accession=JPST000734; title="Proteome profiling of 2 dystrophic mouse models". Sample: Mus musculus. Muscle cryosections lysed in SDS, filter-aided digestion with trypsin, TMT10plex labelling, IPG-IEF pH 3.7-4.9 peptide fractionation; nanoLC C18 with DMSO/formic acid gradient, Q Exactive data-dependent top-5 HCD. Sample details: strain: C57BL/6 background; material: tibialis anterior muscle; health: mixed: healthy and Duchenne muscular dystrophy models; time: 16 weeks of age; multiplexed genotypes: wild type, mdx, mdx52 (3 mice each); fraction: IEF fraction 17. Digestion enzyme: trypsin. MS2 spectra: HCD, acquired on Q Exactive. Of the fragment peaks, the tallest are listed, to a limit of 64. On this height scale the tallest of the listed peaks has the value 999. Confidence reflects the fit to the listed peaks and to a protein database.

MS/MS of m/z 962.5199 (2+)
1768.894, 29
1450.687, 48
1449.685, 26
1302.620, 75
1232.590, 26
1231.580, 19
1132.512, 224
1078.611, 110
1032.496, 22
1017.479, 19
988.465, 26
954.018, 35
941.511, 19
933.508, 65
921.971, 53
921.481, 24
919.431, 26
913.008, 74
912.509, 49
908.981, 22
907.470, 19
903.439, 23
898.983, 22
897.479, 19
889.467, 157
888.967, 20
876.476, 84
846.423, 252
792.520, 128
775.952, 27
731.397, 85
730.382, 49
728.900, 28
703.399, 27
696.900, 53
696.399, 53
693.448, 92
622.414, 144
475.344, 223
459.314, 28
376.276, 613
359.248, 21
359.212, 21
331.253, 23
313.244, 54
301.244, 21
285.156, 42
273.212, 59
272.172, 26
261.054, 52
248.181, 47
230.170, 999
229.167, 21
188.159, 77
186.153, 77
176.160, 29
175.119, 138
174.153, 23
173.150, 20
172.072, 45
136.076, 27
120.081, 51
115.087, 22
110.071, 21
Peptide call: (tmt)-C(cam)LK(succ)DGGGDVAFVK(tmt)
Confidence in the match: high, 90%
Precursor error: +3.9 ppm; Share of listed intensity explained: 63%; Precursor neutral mass: 1923.025 Da; Residues whose order the peaks leave open: C1-K3
Interpreted peaks: 120.081 -> F immonium, 172.072 -> internal-GGG, 230.170 -> intact tag, 359.248 -> y1-NH3, 376.276 -> y1, 475.344 -> y2, 622.414 -> y3, 693.448 -> y4, 703.399 -> a3, 731.397 -> b3, 792.520 -> y5, 846.423 -> b4, 903.439 -> b5, 1017.479 -> b7, 1078.611 -> y9, 1132.512 -> b8, 1231.580 -> b9, 1232.590 -> b9 13C, 1302.620 -> b10, 1449.685 -> b11